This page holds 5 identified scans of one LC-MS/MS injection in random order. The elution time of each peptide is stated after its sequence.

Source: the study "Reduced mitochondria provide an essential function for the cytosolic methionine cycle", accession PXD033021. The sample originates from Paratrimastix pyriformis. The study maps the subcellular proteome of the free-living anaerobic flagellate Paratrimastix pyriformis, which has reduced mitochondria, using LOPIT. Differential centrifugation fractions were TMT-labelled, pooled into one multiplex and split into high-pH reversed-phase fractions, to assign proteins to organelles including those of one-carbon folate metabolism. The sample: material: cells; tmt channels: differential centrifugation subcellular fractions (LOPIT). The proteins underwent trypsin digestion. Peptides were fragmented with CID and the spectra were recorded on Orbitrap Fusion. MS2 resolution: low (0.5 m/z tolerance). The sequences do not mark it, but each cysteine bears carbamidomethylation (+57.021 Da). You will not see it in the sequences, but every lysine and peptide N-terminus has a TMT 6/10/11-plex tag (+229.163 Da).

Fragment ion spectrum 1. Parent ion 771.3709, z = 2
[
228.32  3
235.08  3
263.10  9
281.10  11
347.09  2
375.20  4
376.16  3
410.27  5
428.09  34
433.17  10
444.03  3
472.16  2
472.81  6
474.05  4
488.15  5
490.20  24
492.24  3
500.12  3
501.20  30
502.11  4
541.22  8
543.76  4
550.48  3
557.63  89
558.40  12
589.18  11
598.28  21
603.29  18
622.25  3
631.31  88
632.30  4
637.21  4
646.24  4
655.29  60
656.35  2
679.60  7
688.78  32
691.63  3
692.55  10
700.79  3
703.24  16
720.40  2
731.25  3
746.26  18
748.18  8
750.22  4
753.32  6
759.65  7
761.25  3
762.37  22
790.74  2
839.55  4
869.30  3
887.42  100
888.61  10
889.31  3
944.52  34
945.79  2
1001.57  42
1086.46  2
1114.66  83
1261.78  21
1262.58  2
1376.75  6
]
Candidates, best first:
* EDDGGALGGLFDF, probability 99%
Explained peaks: y2-H2O (263.10), y2 (281.10), y3-H2O (410.27), y3 (428.09), y4 (541.22), b3 (589.18), y5 (598.28), y6-H2O (637.21), b4 (646.24), y6 (655.29), y6 13C (656.35), b5 (703.24), a6 (746.26), precursor-H2O(2+) (762.37), y8 (839.55), b7-H2O (869.30), b7 (887.42), b7 13C (888.61), b8 (944.52), b9 (1001.57), a10 (1086.46), b10 (1114.66), b11 (1261.78), b12 (1376.75)
Eluted at 176.2 min

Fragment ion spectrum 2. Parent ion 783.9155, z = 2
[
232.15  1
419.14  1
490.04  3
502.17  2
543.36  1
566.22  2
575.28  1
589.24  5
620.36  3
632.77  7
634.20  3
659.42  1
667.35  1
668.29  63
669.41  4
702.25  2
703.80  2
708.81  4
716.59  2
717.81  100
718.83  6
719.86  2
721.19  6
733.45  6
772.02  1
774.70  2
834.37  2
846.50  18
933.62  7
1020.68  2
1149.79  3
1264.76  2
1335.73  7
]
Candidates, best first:
* LNYLLSSEDAVN, probability 99%
Explained peaks: y2 (232.15), b3 (620.36), y6 (634.20), y7 (721.19), b4 (733.45), y8 (834.37), b5 (846.50), b6 (933.62), b7 (1020.68), b8 (1149.79), b9 (1264.76), b10 (1335.73)
Eluted at 138.1 min

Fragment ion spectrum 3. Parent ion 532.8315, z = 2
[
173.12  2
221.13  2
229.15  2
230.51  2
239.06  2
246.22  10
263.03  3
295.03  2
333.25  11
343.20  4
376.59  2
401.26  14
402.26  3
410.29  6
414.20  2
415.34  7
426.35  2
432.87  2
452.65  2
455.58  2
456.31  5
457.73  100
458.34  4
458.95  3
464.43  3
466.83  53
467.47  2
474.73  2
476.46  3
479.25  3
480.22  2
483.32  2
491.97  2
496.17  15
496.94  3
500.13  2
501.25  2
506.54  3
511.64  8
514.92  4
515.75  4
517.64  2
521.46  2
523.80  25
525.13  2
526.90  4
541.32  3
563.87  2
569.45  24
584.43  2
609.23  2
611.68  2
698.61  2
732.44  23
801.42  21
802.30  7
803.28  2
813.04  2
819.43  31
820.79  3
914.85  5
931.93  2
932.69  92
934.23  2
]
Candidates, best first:
* LLIYSLN, probability 99%
Explained peaks: y2 (246.22), y3 (333.25), b1 (343.20), b2 (456.31), y4-NH3 (479.25), y4 (496.17), precursor-H2O(2+) (523.80), a3 (541.32), b3 (569.45), y5 (609.23), b4 (732.44), b5-H2O (801.42), b5-H2O 13C (802.30), b5 (819.43), b6 (932.69)
Eluted at 147.2 min

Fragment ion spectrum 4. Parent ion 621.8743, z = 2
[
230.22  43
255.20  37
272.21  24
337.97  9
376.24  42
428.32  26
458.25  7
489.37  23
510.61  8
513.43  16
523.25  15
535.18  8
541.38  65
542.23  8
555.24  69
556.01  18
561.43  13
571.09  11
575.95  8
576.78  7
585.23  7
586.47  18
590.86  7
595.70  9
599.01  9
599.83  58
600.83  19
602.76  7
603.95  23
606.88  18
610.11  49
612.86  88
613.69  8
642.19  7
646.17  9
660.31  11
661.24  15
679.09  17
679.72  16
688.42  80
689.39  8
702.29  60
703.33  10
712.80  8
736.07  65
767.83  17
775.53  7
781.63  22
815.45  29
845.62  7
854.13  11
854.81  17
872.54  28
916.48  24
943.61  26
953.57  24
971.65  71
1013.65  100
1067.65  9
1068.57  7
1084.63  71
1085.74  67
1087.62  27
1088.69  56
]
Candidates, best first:
* PTLFPSVPR, probability 99%
Explained peaks: y2-NH3 (255.20), y2 (272.21), b2 (428.32), y4 (458.25), a3 (513.43), b3 (541.38), b3 13C (542.23), y5 (555.24), precursor-H2O(2+) (612.86), b4 (688.42), b4 13C (689.39), y6 (702.29), y6 13C (703.33), y7 (815.45), b6 (872.54), y8 (916.48), a7 (943.61), b7-H2O (953.57), b7 (971.65)
Eluted at 102.5 min

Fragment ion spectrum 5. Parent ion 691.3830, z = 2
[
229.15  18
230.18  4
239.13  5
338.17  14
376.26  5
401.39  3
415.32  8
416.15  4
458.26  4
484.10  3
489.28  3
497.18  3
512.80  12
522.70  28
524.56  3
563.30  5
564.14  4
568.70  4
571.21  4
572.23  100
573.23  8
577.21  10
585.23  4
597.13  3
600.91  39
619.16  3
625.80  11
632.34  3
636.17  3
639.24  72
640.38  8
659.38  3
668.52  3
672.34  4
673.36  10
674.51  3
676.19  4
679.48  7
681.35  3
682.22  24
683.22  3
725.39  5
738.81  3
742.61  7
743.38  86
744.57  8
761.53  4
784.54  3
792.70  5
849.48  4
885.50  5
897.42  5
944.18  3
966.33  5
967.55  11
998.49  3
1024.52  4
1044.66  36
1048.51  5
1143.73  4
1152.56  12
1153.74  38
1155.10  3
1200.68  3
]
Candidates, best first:
* LLESAPGFVGY, probability 99%
Explained peaks: y2 (239.13), y3 (338.17), y6 (639.24), y6 13C (640.38), b4 (672.34), precursor-H2O(2+) (682.22), b5-H2O (725.39), b5 (743.38), b5 13C (744.57), b7 (897.42), b8 (1044.66), b9 (1143.73), b10 (1200.68)
Eluted at 148.0 min